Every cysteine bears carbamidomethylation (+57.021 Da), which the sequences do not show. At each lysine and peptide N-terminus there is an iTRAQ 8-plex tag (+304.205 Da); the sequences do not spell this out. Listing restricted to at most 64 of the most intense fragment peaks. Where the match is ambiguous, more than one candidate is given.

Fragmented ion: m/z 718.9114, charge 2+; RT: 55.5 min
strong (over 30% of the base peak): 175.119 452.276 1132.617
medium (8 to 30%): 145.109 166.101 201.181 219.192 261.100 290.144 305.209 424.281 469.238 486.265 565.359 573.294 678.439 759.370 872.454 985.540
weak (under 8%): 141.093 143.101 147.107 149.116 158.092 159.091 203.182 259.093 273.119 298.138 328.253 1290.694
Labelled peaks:
175.119	y1
290.144	y2
486.265	y4
573.294	y5
759.370	y6
872.454	y7
985.540	y8
452.276	b1
565.359	b2
678.439	b3
158.092	y1-NH3
273.119	y2-NH3
469.238	y4-NH3
424.281	a1
159.091	immonium W
305.209	whole tag
Putative IDs:
  FIIWSPVN[Deamidated]R [99%]
Theoretical neutral mass: 1435.8130 Da

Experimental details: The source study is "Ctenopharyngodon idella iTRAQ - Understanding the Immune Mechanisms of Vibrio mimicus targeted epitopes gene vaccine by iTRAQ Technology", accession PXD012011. Species: Ctenopharyngodon idella. The peptides come from proteins digested with trypsin. Instrument | Q Exactive.